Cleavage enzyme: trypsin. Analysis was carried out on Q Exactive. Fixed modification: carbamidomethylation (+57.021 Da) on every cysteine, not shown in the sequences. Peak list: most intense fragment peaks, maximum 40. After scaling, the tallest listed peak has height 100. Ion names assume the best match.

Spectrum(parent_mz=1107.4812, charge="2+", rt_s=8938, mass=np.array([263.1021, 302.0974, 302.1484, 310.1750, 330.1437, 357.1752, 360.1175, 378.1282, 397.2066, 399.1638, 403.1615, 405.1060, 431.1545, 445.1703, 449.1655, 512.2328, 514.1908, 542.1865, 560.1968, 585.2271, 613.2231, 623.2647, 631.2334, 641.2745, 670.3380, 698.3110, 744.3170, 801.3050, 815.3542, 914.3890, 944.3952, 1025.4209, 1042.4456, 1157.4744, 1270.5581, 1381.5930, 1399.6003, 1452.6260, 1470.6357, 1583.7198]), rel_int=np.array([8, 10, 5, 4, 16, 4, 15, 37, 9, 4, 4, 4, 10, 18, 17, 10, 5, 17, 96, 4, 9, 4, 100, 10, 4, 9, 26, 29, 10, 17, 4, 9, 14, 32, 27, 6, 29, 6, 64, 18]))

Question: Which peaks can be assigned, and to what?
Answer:
310.1750 → y2 +YK
397.2066 → y3 +S
512.2328 → y4 +D
641.2745 → y5 +E
801.3050 → y6 +C
914.3890 → y7 +L
1042.4456 → y8 +Q
1157.4744 → y9 +D
1270.5581 → y10 +L
1399.6003 → y11 +E
1470.6357 → y12 +A
1583.7198 → y13 +I
330.1437 → b3 +(-17.03)-QAF
445.1703 → b4 +D
560.1968 → b5 +D
631.2334 → b6 +A
744.3170 → b7 +I
815.3542 → b8 +A
944.3952 → b9 +E
623.2647 → y5-H2O
1025.4209 → y8-NH3
1381.5930 → y11-H2O
1452.6260 → y12-H2O
542.1865 → b5-H2O
613.2231 → b6-H2O
302.1484 → a3
263.1021 → internal-FD
302.0974 → internal-DDA
357.1752 → internal-LDQ
378.1282 → internal-FDD
403.1615 → internal-LCE
405.1060 → internal-CED
449.1655 → internal-AFDD

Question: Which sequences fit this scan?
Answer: (-17.03)-QAFDDAIAELDQLCEDSYK
How sure: 99%
Close rivals: none found

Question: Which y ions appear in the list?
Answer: y2, y3, y4, y5, y6, y7, y8, y9, y10, y11, y12 and y13.